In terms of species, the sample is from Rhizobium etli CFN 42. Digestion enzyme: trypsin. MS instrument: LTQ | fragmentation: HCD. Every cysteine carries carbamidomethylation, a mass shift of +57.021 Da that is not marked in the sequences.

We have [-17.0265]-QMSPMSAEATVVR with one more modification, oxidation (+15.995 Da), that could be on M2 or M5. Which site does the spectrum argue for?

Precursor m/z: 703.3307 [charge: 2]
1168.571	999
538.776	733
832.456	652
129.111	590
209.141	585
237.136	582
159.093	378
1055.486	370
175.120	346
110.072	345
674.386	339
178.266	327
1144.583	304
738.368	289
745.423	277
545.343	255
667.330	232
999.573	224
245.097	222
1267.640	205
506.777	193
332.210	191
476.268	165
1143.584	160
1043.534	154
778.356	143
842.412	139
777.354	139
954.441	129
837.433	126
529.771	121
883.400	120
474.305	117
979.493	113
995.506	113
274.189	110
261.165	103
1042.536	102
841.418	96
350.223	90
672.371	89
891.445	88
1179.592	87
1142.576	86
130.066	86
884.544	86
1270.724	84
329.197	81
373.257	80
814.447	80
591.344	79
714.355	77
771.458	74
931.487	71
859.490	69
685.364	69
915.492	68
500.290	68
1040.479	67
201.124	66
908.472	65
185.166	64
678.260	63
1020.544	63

M5 bears the modification, and the peptide is [-17.0265]-QMSPM[+15.9949]SAEATVVR. For y10++ at 538.776 and y9 at 979.493, M5 gives a match and placement on M2 gives none.

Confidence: 99%
Matched peaks: {"y1": 175.120, "y2": 274.189, "y3": 373.257, "y4": 474.305, "y10-CH4SO++": 506.777, "y10-H2O++": 529.771, "y10++": 538.776, "y5": 545.343, "y6": 674.386, "y7": 745.423, "y8-H2O": 814.447, "y8": 832.456, "y9-CH4SO": 915.492, "y9": 979.493}